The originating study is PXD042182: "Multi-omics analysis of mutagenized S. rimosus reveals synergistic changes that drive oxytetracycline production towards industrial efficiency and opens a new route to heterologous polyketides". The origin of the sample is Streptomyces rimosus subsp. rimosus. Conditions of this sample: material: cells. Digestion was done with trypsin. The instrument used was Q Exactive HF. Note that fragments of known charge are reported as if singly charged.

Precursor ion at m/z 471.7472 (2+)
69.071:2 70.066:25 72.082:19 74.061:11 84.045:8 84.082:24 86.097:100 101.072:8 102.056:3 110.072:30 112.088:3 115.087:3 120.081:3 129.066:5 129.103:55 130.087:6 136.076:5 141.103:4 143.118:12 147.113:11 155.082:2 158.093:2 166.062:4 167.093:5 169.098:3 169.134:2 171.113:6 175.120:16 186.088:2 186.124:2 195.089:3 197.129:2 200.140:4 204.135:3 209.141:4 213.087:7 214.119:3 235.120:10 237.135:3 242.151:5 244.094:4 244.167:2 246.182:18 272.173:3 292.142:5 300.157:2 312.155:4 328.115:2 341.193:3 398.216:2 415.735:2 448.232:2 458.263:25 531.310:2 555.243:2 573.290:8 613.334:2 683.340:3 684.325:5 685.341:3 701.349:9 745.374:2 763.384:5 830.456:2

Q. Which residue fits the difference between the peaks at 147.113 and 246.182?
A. The match is valine (V): gap 99.069, residue mass 99.068.

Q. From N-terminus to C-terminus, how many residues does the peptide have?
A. Residue count: 9.

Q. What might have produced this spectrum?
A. AGIQDPDVK
Estimated confidence: 99%
Runners-up: n/a

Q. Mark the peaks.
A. 70.066 P immonium | 72.082 V immonium | 84.045 Q-NH3 immonium | 84.082 K-NH3 immonium | 86.097 L/I immonium | 101.072 a2 | 129.066 b2 | 129.103 y1-H2O | 130.087 y1-NH3 | 143.118 internal GI-CO | 147.113 y1 | 171.113 internal GI | 213.087 internal DP | 242.151 b3 | 244.094 internal QD | 246.182 y2 | 312.155 internal PDV | 328.115 internal DPD | 458.263 y4 | 573.290 y5 | 683.340 y6-H2O | 684.325 y6-NH3 | 701.349 y6

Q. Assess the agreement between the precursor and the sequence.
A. The calculated m/z equals 471.7482; accordingly, the error equals -2.1 ppm.

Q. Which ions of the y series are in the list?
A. y1, y2, y4, y5 and y6.